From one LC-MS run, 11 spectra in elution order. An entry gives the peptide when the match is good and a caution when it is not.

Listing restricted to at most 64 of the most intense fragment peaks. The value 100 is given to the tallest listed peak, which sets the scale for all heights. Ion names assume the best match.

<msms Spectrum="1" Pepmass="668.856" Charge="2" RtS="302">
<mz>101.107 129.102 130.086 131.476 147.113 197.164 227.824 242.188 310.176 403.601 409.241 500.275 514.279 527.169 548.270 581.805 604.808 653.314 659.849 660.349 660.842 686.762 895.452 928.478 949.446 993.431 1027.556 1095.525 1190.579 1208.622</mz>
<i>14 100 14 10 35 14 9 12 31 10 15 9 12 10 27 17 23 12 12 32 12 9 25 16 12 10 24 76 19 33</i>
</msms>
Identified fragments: y1 147.11 | y2 310.18 | y3 409.24 | y5 653.31 | y7 895.45 | y9 1095.53 | y9 2+ 548.27 | y10 1208.62 | y10 2+ 604.81 | b2 242.19 | b8 928.48 | b9 1027.56 | b9 2+ 514.28 | y1-H2O 129.10 | y1-NH3 130.09 | a1 101.11 | precursor-H2O 2+ 659.85 | precursor-NH3 2+ 660.35
Match: KIAENKEDVYK (near certain)
Explained intensity: 78% | Protein: NAD-dependent malic enzyme (CPZ25_001580, A0A4P9C439) | Protein positions: 46-56 | Precursor neutral mass: 1335.697 Da | Order taken from the database: A3-E4, N5-K6, E7-D8

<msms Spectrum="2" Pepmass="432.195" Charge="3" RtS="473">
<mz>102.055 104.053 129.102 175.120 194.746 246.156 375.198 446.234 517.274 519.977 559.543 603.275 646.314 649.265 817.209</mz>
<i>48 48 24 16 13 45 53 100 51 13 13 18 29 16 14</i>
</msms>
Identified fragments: y1 175.12 | y2 246.16 | y3 375.20 | y4 446.23 | y5 517.27 | y6 646.31 | b5 649.27 | imm. E 102.06 | imm. M 104.05
Match: MKEMEEAAEAR (near certain)
Explained intensity: 81% | Protein: Chaperone protein ClpB (clpB, A0A4P9C3N4) | Protein positions: 518-528 | Precursor neutral mass: 1293.563 Da | Order taken from the database: M1-E5

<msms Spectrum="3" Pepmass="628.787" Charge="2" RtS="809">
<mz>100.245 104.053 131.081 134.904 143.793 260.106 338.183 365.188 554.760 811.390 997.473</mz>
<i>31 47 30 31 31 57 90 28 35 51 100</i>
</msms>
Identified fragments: y2 338.18 | y6 811.39 | y7 997.47 | b2 260.11 | y8-NH3 2+ 554.76 | imm. M 104.05
Match: MQWTEKDYR (very likely)
Explained intensity: 72% | Protein: Tetratricopeptide repeat protein (CPZ25_001075, A0A4P9C5W3) | Protein positions: 1-9 | Precursor neutral mass: 1255.559 Da | Order taken from the database: M1-Q2, T4-D7, Y8-R9

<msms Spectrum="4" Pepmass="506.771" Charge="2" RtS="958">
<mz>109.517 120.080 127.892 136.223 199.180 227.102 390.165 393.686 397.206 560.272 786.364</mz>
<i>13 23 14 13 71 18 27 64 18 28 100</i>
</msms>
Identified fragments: y3 397.21 | y4 560.27 | y6 786.36 | y6 2+ 393.69 | a2 199.18 | PE internal 227.10 | PEY internal 390.17
Match: ILPEYYSK (very likely)
Explained intensity: 84% | Protein: ACT domain-containing protein (CPZ25_007925, A0A4P9C6X0) | Protein positions: 12-19 | Precursor neutral mass: 1011.527 Da | Order taken from the database: P3-E4, Y6-K8

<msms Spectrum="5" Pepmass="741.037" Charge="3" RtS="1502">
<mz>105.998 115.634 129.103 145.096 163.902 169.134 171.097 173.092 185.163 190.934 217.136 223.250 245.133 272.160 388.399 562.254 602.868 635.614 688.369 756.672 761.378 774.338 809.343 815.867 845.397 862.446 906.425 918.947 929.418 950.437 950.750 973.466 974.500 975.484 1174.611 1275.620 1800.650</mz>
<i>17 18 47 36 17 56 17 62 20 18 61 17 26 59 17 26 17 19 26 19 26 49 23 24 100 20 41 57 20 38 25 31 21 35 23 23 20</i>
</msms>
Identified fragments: y5 562.25 | y7 774.34 | y9 973.47 | y17 2+ 845.40 | y18 2+ 918.95 | y19 2+ 975.48 | b2 173.09 | b3 272.16 | a2 145.10
Match: TAVLFGSGDSITVKAPDGQDSR (very likely)
Explained intensity: 39% | Protein: Pirin family protein (CPZ25_003805, A0A4P9C558) | Protein positions: 214-235 | Precursor neutral mass: 2220.089 Da | Order taken from the database: T1-A2, G6-V13, K14-A15, P16-D17, G18-R22

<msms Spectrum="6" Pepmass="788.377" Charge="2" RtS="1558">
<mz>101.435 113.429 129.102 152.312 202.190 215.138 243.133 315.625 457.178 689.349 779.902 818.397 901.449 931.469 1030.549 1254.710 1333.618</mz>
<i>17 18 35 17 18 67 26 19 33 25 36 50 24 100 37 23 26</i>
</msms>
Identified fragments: y6 689.35 | y7 818.40 | y8 931.47 | y9 1030.55 | y12 1333.62 | b2 243.13 | y1-H2O 129.10 | b4-H2O 457.18 | a2 215.14
Match: EIECAVLEENGEIK (very likely)
Explained intensity: 70% | Protein: D-alanine--D-alanine ligase (ddl, A0A4P9CAF5) | Protein positions: 378-391 | Precursor neutral mass: 1574.739 Da | Order taken from the database: E1-I2, E3-A5, E9-K14

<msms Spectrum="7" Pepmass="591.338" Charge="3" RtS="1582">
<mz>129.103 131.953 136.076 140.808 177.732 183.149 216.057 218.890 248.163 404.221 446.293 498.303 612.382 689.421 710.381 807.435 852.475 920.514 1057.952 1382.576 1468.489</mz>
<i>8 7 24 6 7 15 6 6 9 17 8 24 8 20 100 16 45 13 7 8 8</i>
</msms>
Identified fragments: y2 248.16 | y4 446.29 | y7 689.42 | y8 852.48 | b4 498.30 | b6 710.38 | b7 807.44 | b7 2+ 404.22 | b8 920.51 | y1-H2O 129.10 | imm. Y 136.08
Match: REVLPDPIYGSVVVTK (very likely)
Explained intensity: 78% | Protein: Small ribosomal subunit protein uS7 (rpsG, A0A4P9C8U5) | Protein positions: 10-25 | Precursor neutral mass: 1770.992 Da | Order taken from the database: R1-L4, P5-D6, G10-V12, T15-K16

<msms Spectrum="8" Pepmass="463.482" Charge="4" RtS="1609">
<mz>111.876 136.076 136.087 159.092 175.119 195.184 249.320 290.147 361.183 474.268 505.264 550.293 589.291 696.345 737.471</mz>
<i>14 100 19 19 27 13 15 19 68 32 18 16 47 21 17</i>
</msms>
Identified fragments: y1 175.12 | y2 290.15 | y3 361.18 | y4 474.27 | y5 589.29 | LYDL internal 505.26 | imm. Y 136.08 | imm. W 159.09
Match: KDANKEWNLYDLADR (very likely)
Explained intensity: 74% | Protein: Glutamate decarboxylase (CPZ25_017700, A0A4P9CDW7) | Protein positions: 385-399 | Precursor neutral mass: 1849.899 Da | Order taken from the database: K1-Y10

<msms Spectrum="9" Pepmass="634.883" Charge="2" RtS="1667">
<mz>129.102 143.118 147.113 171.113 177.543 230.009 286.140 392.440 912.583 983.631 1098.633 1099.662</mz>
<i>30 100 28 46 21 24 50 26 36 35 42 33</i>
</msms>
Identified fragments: y1 147.11 | y9 912.58 | y10 983.63 | y11 1098.63 | b2 171.11 | b3 286.14 | y1-H2O 129.10 | a2 143.12
Match: AVDAGNGVLLVIK (very likely)
Explained intensity: 78% | Protein: phosphoenolpyruvate--glycerone phosphotransferase (CPZ25_007840, A0A4P9C8Z4) | Protein positions: 92-104 | Precursor neutral mass: 1267.751 Da | Order taken from the database: A1-V2, G5-I12

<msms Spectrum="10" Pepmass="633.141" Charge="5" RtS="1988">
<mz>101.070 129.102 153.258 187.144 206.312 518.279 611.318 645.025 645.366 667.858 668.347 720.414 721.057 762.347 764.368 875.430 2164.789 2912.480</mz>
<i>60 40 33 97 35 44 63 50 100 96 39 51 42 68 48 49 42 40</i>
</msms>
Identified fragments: y4 518.28 | y6 762.35 | y7 875.43 | b11 2+ 611.32 | b12 2+ 667.86 | b17 3+ 645.03 | b19 3+ 720.41 | y1-H2O 129.10 | a2 187.14 | imm. Q 101.07
Match: TLNDDKNIHAVLIFKPLPEQLDEEEIK (very likely)
Explained intensity: 62% | Protein: Bifunctional protein FolD (folD, A0A4P9CB19) | Protein positions: 84-110 | Precursor neutral mass: 3160.669 Da | Order taken from the database: T1-V11, I13-L17, P18-E19, D22-E23, E24-K27

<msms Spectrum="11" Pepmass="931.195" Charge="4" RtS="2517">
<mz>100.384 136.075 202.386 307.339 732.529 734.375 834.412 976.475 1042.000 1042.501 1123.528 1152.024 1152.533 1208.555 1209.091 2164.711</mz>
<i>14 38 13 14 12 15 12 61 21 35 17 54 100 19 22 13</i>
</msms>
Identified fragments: y17 2+ 976.48 | y18 2+ 1042.00 | y19 2+ 1123.53 | y20 2+ 1152.02 | y21 2+ 1208.56 | imm. Y 136.08 | y18 2+ M+1 1042.50 | y20 2+ M+1 1152.53
Match: QLSSQGLSLNDYLGYMGSNVEQFREGMKADVER (toss-up)
Precursor neutral mass: 3720.751 Da

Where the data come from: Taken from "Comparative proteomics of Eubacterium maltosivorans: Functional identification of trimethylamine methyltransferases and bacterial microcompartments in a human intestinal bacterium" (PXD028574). The sample was prepared from Eubacterium maltosivorans. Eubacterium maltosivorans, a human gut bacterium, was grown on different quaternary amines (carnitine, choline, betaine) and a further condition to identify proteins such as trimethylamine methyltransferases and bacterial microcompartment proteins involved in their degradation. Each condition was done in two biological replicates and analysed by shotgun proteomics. The protease used was trypsin. The peptide ions were fragmented by HCD; the mass spectrometer was Orbitrap Exploris 480.